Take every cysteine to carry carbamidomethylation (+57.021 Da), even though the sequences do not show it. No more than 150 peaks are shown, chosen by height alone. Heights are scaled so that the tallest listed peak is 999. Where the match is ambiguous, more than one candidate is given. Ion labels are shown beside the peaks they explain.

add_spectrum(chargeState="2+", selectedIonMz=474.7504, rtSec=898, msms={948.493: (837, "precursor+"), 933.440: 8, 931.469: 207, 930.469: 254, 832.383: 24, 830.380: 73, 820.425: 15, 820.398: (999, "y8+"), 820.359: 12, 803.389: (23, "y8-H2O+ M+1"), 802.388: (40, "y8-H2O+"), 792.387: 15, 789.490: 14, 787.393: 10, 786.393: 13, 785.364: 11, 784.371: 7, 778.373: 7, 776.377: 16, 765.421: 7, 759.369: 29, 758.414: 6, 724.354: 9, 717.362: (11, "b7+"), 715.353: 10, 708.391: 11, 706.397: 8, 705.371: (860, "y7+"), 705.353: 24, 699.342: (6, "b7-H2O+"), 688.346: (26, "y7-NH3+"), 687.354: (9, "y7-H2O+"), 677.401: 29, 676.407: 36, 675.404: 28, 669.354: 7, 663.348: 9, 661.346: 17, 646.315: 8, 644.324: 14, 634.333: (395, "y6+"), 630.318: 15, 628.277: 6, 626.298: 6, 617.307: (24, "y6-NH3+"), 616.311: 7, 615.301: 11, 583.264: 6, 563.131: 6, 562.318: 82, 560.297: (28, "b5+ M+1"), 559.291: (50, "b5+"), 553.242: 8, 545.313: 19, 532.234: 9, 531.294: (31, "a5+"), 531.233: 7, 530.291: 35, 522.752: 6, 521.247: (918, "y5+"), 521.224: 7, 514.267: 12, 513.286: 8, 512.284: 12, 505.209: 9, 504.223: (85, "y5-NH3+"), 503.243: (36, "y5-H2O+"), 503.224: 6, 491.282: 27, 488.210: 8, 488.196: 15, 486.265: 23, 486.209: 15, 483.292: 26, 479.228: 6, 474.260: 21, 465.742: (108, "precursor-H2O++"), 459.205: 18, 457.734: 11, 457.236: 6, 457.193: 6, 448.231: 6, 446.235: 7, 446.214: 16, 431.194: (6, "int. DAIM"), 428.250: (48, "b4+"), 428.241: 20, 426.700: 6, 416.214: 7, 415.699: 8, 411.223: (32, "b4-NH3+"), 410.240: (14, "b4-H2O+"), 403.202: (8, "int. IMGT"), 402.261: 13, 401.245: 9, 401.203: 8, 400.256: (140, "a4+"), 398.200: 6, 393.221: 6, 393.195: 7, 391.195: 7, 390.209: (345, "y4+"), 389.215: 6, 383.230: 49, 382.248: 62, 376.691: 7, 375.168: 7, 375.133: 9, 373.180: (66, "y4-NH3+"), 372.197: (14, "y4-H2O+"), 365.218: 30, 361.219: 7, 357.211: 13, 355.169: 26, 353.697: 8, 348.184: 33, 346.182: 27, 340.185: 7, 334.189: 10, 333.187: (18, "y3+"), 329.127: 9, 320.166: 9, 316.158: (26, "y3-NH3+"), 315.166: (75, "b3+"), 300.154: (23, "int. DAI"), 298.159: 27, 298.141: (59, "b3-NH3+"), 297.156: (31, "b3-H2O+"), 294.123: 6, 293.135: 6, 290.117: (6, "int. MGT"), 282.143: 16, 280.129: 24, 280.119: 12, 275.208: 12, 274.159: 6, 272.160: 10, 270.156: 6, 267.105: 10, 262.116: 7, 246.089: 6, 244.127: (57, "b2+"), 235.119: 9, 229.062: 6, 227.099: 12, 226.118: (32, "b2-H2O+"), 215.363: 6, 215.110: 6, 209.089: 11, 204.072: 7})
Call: KDAIMGTGR
P(correct): 0.99
PTMs: none | Chemical formula: C38H69N13O13S | Theoretical neutral mass: 947.4859 Da | Precursor mass error: +0.4 ppm | Explained intensity: 73% | From protein: NADP-dependent malic enzyme (CCNA_03663, A0A0H3CFK2) | Residues: 312-320 | Taxon: Caulobacter vibrioides | Neutral mass: 947.486 Da | Order taken from the database: G8-R9
Likely interfering peptide: SAIIATDKK (2+, m/z 473.78): b3+ 272.160; y2+ 275.208; y4+ 491.282; y5+ 562.318; y6+ 675.404

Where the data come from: The sample originates from Caulobacter vibrioides NA1000. Recorded for this sample: strain: NA1000; material: whole cells. Peptides were produced with trypsin as the protease. The spectra were recorded on timsTOF Pro.